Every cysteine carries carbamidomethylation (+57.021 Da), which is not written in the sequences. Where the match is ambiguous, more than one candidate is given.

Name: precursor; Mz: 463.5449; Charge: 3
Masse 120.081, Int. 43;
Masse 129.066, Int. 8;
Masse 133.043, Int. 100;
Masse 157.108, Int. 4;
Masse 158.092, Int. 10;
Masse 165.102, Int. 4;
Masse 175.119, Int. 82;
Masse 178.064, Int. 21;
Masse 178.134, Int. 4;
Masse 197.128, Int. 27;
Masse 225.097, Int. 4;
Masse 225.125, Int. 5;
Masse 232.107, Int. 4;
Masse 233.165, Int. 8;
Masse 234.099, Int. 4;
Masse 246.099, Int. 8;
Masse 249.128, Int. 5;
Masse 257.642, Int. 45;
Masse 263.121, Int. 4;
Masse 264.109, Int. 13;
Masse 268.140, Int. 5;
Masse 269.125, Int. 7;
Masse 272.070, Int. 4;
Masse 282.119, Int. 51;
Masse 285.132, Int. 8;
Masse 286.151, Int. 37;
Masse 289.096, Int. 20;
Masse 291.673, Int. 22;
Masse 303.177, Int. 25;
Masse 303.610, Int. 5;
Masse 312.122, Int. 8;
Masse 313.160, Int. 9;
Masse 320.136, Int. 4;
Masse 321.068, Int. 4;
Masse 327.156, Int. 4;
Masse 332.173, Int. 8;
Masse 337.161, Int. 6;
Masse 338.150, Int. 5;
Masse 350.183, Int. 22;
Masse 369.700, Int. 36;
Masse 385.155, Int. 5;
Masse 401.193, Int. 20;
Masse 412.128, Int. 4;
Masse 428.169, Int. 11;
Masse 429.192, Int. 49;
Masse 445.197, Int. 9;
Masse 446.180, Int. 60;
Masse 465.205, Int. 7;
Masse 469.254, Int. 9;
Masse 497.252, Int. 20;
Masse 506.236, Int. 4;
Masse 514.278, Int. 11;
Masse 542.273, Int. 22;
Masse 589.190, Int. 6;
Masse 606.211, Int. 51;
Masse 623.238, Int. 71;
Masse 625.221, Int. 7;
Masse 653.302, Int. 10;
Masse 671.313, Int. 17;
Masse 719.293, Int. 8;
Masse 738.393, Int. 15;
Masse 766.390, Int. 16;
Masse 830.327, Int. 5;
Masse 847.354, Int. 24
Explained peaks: 120.081 [imm F] | 133.043 [imm C(cam)] | 157.108 [y1-H2O] | 158.092 [y1-NH3] | 175.119 [y1] | 197.128 [int. IE(-h2o)-CO] | 225.097 [int. SH] | 225.125 [int. IE(-h2o)] | 232.107 [y3^2+] | 264.109 [b3-H2O] | 282.119 [b3] | 285.132 [int. HF] | 286.151 [y2-NH3] | 289.096 [int. CQ] | 303.177 [y2] | 303.610 [y4-NH3^2+] | 312.122 [y4^2+] | 321.068 [int. CC] | 327.156 [b6^2+] | 385.155 [int. E(-h2o)LC] | 401.193 [a4] | 429.192 [b4] | 445.197 [y3-H2O] | 446.180 [y3-NH3] | 514.278 [a5] | 542.273 [b5] | 606.211 [y4-NH3] | 623.238 [y4] | 653.302 [b6] | 719.293 [y5-NH3] | 738.393 [a7] | 766.390 [b7] | 830.327 [y6-NH3] | 847.354 [y6]
Matches:
* GSHFIE(-h2o)LCCQR (probable)
Modifications: dehydration on E6
Chemical formula: C58H89N19O17S2
Calculated mass: 1387.6125 Da
Precursor error: +0.2 ppm
Matched intensity: 72%
Protein match: Propionyl CoA carboxylase beta subunit (lpg1827, Q5ZUH1)
Protein positions: 356-366
Measured neutral mass: 1387.613 Da

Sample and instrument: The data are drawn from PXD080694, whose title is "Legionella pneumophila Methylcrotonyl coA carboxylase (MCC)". The study covers Legionella pneumophila subsp. pneumophila and Legionella pneumophila subsp. pneumophila str. Philadelphia 1. Protein cleavage by trypsin. Source instrument: Orbitrap Exploris 240.